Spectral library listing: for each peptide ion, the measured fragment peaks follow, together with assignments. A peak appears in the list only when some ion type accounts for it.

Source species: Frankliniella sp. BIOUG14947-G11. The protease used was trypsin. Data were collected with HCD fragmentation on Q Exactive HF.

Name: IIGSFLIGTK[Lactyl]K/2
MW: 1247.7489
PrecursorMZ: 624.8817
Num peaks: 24
120.081 51 imm F
129.103 33 y(1)-H2O
147.113 66 y(1)
199.180 790 a(2)
227.175 263 b(2)
274.117 36 GSF-H2O internal
284.197 53 b(3)
292.129 30 GSF internal
329.221 29 y(2)-H2O
347.229 95 y(2)
405.213 83 IGSF internal
448.277 50 y(3)
487.288 40 y(4)-H2O
500.284 29 b(5)-H2O
505.297 254 y(4)
518.298 71 b(5)
568.343 24 y(10) 2+
618.380 171 y(5)
731.465 130 y(6)
878.536 142 y(7)
965.565 63 y(8)
1004.575 91 y(9)-H2O
1022.587 999 y(9)
1135.670 124 y(10)
Conf.: very likely

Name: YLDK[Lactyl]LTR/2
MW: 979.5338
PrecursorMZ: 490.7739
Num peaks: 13
136.076 982 imm Y
175.118 123 y(1)
249.159 598 a(2)
276.166 128 y(2)
277.155 78 b(2)
295.186 36 y(4) 2+
316.150 54 DK[Lactyl] internal
389.250 105 y(3)
409.242 47 y(6) 2+
589.366 186 y(4)
687.365 39 b(5)-H2O
704.392 999 y(5)
817.476 306 y(6)
Conf.: very likely

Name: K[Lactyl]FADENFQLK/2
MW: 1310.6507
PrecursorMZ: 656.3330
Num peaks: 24
120.081 96 imm F
129.102 91 y(1)-H2O
130.086 67 y(1)-NH3
147.113 131 y(1)
173.128 266 a(1)
260.197 101 y(2)
276.134 27 FQ internal
320.196 999 a(2)
331.164 36 b(2)-NH3
348.191 246 b(2)
371.228 40 y(3)-NH3
388.255 47 y(3)
419.228 158 b(3)
534.253 27 b(4)
535.323 76 y(4)
647.320 49 prec-H2O 2+
649.366 73 y(5)
760.392 27 y(6)-H2O
778.411 126 y(6)
893.435 273 y(7)
924.407 29 b(7)
947.449 39 y(8)-NH3
964.471 989 y(8)
1111.537 329 y(9)
Conf.: very likely

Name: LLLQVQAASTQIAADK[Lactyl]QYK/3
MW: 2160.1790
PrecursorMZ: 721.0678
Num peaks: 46
129.102 57 y(1)-H2O
130.087 47 y(1)-NH3
143.081 32 AA internal
147.113 93 y(1)
185.129 47 IA internal
189.087 34 ST internal
199.180 219 a(2)
212.103 66 TQ-H2O internal
227.175 250 b(2)
228.134 35 QV internal
230.113 127 TQ internal
242.150 102 LQ internal
299.135 33 STQ-H2O internal
299.171 37 VQA internal
310.176 72 y(2)
316.151 37 DK[Lactyl] internal
317.146 53 STQ internal
329.182 31 K[Lactyl]Q internal
340.259 66 b(3)
341.218 44 LQV internal
355.234 37 LLQ internal
370.209 36 VQAA internal
387.186 46 ADK[Lactyl] internal
420.225 43 y(3)-H2O
438.234 67 y(3)
448.230 76 y(7) 2+
454.303 39 LLQV internal
468.319 83 b(4)
559.796 48 y(9)-H2O 2+
567.386 117 b(5)
638.349 200 y(4)
695.442 91 b(6)
753.377 297 y(5)
766.482 143 b(7)
824.414 591 y(6)
837.520 159 b(8)
895.451 999 y(7)
906.541 47 b(9)-H2O
924.550 64 b(9)
1007.590 41 b(10)-H2O
1008.532 409 y(8)
1119.562 49 y(9)-NH3
1135.641 53 b(11)-H2O
1136.599 66 y(9)
1153.652 75 b(11)
1324.662 31 y(11)
Conf.: very likely

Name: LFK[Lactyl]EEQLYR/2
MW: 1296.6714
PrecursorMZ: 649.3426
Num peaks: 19
120.081 433 imm F
136.076 149 imm Y
175.119 213 y(1)
233.165 693 a(2)
261.160 113 b(2)
320.196 72 FK[Lactyl]-CO internal
330.166 86 K[Lactyl]E internal
338.182 155 y(2)
348.191 104 FK[Lactyl] internal
451.266 77 y(3)
461.277 173 b(3)
519.267 225 y(7) 2+
579.325 137 y(4)
592.801 217 y(8) 2+
691.339 53 y(5)-NH3
708.366 382 y(5)
837.409 852 y(6)
1037.523 999 y(7)
1184.588 137 y(8)
Conf.: very likely

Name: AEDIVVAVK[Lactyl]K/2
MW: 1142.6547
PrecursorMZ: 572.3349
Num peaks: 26
129.102 148 y(1)-H2O
130.086 111 y(1)-NH3
143.117 79 VA-CO internal
147.113 136 y(1)
171.112 84 VA internal
173.092 511 a(2)
201.087 526 b(2)
201.123 277 DI-CO internal
229.118 110 DI internal
245.076 57 ED internal
300.192 76 y(5)-NH3 2+
316.113 999 b(3)
328.186 84 DIV internal
347.228 364 y(2)
371.228 117 AVK[Lactyl] internal
401.201 350 a(4)
429.198 167 b(4)
446.297 192 y(3)
470.297 102 VAVK[Lactyl] internal
500.271 65 a(5)
517.334 403 y(4)
528.266 91 b(5)
616.402 787 y(5)
715.470 940 y(6)
828.553 125 y(7)
943.580 557 y(8)
Conf.: very likely